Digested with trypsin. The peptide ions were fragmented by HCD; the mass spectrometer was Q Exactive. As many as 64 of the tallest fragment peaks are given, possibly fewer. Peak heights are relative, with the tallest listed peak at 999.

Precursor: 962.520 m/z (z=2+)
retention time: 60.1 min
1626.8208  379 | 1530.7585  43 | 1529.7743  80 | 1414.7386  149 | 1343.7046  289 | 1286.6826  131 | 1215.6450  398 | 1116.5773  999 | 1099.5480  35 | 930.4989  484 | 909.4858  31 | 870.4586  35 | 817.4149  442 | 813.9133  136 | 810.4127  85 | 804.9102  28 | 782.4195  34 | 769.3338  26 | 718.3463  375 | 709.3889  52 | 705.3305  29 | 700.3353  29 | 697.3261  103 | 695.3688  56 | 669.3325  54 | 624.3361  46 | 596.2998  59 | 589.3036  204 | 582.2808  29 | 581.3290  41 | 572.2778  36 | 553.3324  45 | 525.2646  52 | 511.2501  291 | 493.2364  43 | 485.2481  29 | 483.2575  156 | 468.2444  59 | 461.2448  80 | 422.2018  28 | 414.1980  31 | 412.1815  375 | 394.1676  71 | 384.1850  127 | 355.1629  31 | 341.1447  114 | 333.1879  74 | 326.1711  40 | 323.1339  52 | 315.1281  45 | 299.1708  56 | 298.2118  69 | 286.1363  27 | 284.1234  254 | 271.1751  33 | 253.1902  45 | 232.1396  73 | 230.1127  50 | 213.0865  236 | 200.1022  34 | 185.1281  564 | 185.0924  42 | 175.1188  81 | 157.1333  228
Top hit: ALLPDAGAVWLVEQQTGR
How sure: 99%
Chemical formula: C86H138N24O26; Calculated monoisotopic mass: 1923.0214 Da; Bonds covered: 16 of 17; Precursor neutral mass: 1923.025 Da
Fragment matches: [(1116.5773, "y9"), (185.1281, "b2"), (930.4989, "y8"), (817.4149, "y7"), (1215.6450, "y10"), (1626.8208, "y15"), (412.1815, "int. PDAGA"), (718.3463, "y6"), (511.2501, "int. PDAGAV"), (1343.7046, "y12"), (284.1234, "int. PDA"), (213.0865, "int. PD"), (157.1333, "a2"), (589.3036, "y5"), (1414.7386, "y13"), (813.9133, "y15++"), (1286.6826, "y11"), (341.1447, "int. PDAG"), (175.1188, "y1"), (1529.7743, "y14"), (461.2448, "y4"), (333.1879, "y3"), (232.1396, "y2"), (298.2118, "b3"), (299.1708, "int. AGAV"), (709.3889, "b8"), (230.1127, "int. QT"), (315.1281, "int. DAGA"), (553.3324, "a6"), (185.0924, "int. PD-CO"), (581.3290, "b6"), (326.1711, "int. LPD"), (572.2778, "y5-NH3"), (1099.5480, "y9-NH3"), (870.4586, "y16++"), (200.1022, "int. AGA"), (700.3353, "y6-H2O"), (804.9102, "y15-H2O++")]